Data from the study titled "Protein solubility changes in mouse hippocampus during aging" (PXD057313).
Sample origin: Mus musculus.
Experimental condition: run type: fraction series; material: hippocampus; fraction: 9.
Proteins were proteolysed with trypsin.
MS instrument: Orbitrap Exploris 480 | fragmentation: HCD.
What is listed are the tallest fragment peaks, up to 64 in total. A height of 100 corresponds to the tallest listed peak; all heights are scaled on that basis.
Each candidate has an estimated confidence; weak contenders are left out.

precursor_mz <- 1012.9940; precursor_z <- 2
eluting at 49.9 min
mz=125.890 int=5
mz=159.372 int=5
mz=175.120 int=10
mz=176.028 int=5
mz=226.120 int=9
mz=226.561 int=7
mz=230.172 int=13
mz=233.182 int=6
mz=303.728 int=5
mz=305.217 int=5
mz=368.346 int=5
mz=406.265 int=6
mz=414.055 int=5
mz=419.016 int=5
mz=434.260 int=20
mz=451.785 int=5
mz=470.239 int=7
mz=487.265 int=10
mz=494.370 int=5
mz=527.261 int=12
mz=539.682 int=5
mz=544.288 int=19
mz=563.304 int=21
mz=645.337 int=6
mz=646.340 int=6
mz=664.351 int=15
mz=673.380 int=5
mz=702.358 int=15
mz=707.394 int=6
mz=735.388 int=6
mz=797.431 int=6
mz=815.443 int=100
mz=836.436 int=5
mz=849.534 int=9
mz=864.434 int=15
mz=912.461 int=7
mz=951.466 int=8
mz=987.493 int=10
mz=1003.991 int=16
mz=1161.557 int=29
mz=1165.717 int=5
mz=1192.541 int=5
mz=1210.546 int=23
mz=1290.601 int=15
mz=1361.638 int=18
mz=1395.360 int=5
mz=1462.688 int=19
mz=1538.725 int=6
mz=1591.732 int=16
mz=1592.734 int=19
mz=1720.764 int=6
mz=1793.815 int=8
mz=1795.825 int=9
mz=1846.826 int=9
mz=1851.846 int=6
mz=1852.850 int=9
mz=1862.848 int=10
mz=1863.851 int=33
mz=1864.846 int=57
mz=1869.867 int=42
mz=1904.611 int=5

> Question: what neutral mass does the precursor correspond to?
A neutral mass of 2023.973 Da follows from (m/z − 1.00728) × 2.

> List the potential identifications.
(tmtpro)-EETAESSGDLGTGPQSR
P(correct): 99%
Runners-up: none

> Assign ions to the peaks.
y1+: 175.120
int PQ: 226.120
whole tag: 305.217
a1+: 406.265
b1+: 434.260
y4-NH3+: 470.239
y4+: 487.265
y5-NH3+: 527.261
y5+: 544.288
b2+: 563.304
y6+: 645.337
b3-H2O+: 646.340
b3+: 664.351
y7+: 702.358
a4+: 707.394
b4+: 735.388
y8-H2O+: 797.431
y8+: 815.443
a5+: 836.436
b5+: 864.434
y9-H2O+: 912.461
b6+: 951.466
y10+: 987.493
precursor-H2O++: 1003.991
y12+: 1161.557
b9-H2O+: 1192.541
b9+: 1210.546
y13+: 1290.601
y14+: 1361.638
y15+: 1462.688
b13+: 1538.725
y16+: 1591.732
y16+ isotope: 1592.734

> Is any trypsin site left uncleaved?
The peptide contains none.

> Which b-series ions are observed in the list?
b1, b2, b3, b4, b5, b6, b9 and b13.

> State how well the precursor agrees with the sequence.
Using the theoretical m/z of 1012.9882, one obtains an error of +5.7 ppm.